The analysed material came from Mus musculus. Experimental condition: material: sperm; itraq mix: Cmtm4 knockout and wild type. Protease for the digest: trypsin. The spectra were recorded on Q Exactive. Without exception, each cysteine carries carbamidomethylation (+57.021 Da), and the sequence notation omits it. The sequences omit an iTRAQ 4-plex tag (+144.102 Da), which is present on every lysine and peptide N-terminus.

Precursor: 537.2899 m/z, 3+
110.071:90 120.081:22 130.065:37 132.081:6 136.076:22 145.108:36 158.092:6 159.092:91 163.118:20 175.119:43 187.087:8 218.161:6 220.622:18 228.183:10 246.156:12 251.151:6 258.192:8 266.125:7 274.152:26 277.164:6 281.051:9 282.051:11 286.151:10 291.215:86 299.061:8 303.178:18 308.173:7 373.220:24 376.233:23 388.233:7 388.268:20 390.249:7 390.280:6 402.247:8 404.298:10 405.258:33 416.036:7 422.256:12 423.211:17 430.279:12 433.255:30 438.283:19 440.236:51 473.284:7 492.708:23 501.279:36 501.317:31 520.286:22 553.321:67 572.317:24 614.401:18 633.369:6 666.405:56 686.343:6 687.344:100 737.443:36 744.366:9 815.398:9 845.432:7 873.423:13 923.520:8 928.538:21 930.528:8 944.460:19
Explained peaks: 175.119 (y(1) +R), 303.178 (y(2) +Q), 440.236 (y(3) +H), 220.622 (y(3)++), 553.321 (y(4) +I), 277.164 (y(4)++), 666.405 (y(5) +I), 737.443 (y(6) +A), 923.520 (y(7) +W), 274.152 (b(1) +E), 373.220 (b(2) +V), 501.279 (b(3) +Q), 572.317 (b(4) +A), 687.344 (b(5) +D), 873.423 (b(6) +W), 944.460 (b(7) +A), 158.092 (y(1)-NH3), 286.151 (y(2)-NH3), 423.211 (y(3)-NH3), 246.156 (a(1)), 473.284 (a(3)), 845.432 (a(6)), 251.151 (internal-IH), 266.125 (internal-HQ), 110.071 (imm(H)), 159.092 (imm(W)), 145.108 (cleaved tag)
Peptide matches:
1) EVQADWAIIHQR: 99%
Modifications: only the fixed ones
Formula: C69[13C]3H112N21[15N]O20
Calculated monoisotopic mass: 1608.8494 Da
Precursor mass error: -1.0 ppm
Cleavages seen: 11 of 11
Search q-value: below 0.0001
Residues the ladder does not order: none